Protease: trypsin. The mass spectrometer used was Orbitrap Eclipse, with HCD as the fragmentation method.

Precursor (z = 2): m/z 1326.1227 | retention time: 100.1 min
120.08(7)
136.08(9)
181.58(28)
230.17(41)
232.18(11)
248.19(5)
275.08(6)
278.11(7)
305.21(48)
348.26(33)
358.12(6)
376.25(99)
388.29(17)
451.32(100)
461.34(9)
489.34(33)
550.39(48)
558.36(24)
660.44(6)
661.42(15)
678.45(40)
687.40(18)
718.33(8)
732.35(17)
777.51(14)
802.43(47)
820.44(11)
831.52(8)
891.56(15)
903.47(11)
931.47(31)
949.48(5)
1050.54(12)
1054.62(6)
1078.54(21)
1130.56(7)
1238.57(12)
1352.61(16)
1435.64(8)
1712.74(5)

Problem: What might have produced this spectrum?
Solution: [+304.2071]-AIS[+79.9663]EDEFC[+57.0215]NM[+15.9949]YNVQVK[+304.2071] (confidence 99%)

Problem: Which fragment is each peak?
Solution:
m/z 451.32: y1+
m/z 550.39: y2+
m/z 678.45: y3+
m/z 777.51: y4+
m/z 891.56: y5+
m/z 1054.62: y6+
m/z 376.25: b1+
m/z 489.34: b2+
m/z 660.44: y3-H2O+
m/z 661.42: y3-NH3+
m/z 558.36: b3-H3PO4+
m/z 687.40: b4-H3PO4+
m/z 802.43: b5-H3PO4+
m/z 931.47: b6-H3PO4+
m/z 1078.54: b7-H3PO4+
m/z 1238.57: b8-H3PO4+
m/z 1352.61: b9-H3PO4+
m/z 348.26: a1+
m/z 461.34: a2+
m/z 275.08: internal-C[+57.0215]N
m/z 278.11: internal-YN
m/z 120.08: imm. F
m/z 136.08: imm. Y
m/z 305.21: cleaved tag

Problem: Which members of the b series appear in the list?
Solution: b1 and b2.

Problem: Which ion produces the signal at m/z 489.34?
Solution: m/z 489.34 is identified as b2+, representing the first 2 residues (AI), charge 1+.